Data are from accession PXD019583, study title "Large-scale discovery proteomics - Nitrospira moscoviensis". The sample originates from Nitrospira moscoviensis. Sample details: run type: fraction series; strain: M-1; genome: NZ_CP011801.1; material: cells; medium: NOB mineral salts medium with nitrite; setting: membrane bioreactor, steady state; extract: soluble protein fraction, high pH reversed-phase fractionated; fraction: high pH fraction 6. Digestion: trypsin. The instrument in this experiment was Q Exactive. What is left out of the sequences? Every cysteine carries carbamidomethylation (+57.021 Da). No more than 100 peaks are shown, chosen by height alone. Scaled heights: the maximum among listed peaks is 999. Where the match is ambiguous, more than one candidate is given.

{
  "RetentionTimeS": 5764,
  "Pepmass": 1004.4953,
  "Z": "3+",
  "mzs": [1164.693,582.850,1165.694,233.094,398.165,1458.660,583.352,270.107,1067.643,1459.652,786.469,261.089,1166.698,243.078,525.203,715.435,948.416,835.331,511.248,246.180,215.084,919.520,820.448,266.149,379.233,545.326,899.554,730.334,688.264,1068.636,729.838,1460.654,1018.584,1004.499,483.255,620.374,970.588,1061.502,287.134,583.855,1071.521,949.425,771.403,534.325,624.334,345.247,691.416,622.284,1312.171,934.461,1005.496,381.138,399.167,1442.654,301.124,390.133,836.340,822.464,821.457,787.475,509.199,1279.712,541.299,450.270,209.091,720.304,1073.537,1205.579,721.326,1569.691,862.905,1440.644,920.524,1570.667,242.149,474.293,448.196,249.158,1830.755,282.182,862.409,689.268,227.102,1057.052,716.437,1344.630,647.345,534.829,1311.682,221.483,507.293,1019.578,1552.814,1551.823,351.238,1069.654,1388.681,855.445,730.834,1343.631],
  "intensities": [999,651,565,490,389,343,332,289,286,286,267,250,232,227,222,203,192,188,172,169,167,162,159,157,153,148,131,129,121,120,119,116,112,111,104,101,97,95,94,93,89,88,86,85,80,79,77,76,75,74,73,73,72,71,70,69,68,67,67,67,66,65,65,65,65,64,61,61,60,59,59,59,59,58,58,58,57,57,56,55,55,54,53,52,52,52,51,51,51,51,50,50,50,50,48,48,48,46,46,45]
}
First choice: EMEPGDQILFYHSNADPPAIAGIAEVVK
Match probability: 0.99
Mods: none; Chemical formula: C135H207N33O43S; Share of listed intensity explained: 60%; Cleavages seen: 14 of 27; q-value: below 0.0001; From protein: EVE domain-containing protein (NITMOv2_4415, A0A0K2GIL6); Residues: 53-80; Residues whose order the peaks leave open: E1-M2, P4-H12, S13-A15, G22-I23, V27-K28
Identified fragments: int(EP-H2O) (209.091), int(EP) (227.102), a2 (233.094), int(QI) (242.149), b2-H2O (243.078), y2 (246.180), b2 (261.089), int(PPA) (266.149), int(PGD) (270.107), int(PAI) (282.182), y3 (345.247), int(PPAI) (379.233), b3 (390.133), int(PGDQ) (398.165), int(PGDQ) 13C (399.167), int(FYH) (448.196), int(PPAIA) (450.270), y4 (474.293), int(PPAIAG) (507.293), int(PGDQI) (511.248), y11²⁺ (534.325), y11²⁺ 13C (534.829), y5 (545.326), y12²⁺ (582.850), y12²⁺ 13C (583.352), y12²⁺ 13C2 (583.855), int(PGDQIL) (624.334), y7 (715.435), y7 13C (716.437), y8 (786.469), y8 13C (787.475), y9 (899.554), y10 (970.588), parent³⁺ (1004.499), y11 (1067.643), y12 (1164.693), y12 13C (1165.694), y12 13C2 (1166.698), y13 (1279.712), y25²⁺ (1311.682), b12-H2O (1442.654), y16 (1551.823), y16 13C (1552.814), b16-NH3 (1830.755)